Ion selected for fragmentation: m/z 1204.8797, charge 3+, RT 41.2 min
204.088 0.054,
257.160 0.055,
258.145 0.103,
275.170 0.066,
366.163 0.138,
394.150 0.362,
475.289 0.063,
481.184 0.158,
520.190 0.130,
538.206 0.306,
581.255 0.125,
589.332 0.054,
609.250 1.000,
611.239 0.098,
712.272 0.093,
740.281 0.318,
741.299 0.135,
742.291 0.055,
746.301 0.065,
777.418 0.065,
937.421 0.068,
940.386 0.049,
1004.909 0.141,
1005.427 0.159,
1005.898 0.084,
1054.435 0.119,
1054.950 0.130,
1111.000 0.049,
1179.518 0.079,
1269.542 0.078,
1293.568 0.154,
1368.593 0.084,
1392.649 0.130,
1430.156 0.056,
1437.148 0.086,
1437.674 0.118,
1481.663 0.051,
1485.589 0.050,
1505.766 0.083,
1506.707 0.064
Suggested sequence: C[Pyro-carbamidomethyl]IHSGAMPQNYQDSLGHEVIVNNQC[Carbamidomethyl]STNSLQK, possible
Measured neutral mass: 3611.617 Da
Fragment assignments:
204.088 0.054 (?),
257.160 0.055 (y2-H2O),
258.145 0.103 (y2-NH3),
275.170 0.066 (y2),
366.163 0.138 (a3),
394.150 0.362 (b3),
475.289 0.063 (y4),
481.184 0.158 (b4),
520.190 0.130 (b5-H2O),
538.206 0.306 (b5),
581.255 0.125 (?),
589.332 0.054 (y5),
609.250 1.000 (b6),
611.239 0.098 (?),
712.272 0.093 (?),
740.281 0.318 (b7),
741.299 0.135 (?),
742.291 0.055 (?),
746.301 0.065 (?),
777.418 0.065 (y7),
937.421 0.068 (?),
940.386 0.049 (b17++),
1004.909 0.141 (b18++),
1005.427 0.159 (?),
1005.898 0.084 (?),
1054.435 0.119 (b19++),
1054.950 0.130 (?),
1111.000 0.049 (b20++),
1179.518 0.079 (?),
1269.542 0.078 (?),
1293.568 0.154 (y11),
1368.593 0.084 (?),
1392.649 0.130 (y12),
1430.156 0.056 (?),
1437.148 0.086 (?),
1437.674 0.118 (?),
1481.663 0.051 (?),
1485.589 0.050 (b13),
1505.766 0.083 (y13),
1506.707 0.064 (?)

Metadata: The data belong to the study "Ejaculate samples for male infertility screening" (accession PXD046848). The sample was sourced from Homo sapiens. The study compares the proteome of whole ejaculate with the proteomes of seminal plasma and spermatozoa separated from the same ejaculate. The aim is to judge whether ejaculate can serve as a simple specimen for protein markers of male fertility. Semen came from three healthy normozoospermic fertile donors; each fraction was measured by label-free shotgun proteomics with technical replicate injections. Sample details: material: spermatozoa; clinical group: healthy normozoospermic fertile. Digestion: trypsin. The instrument was Q Exactive HF.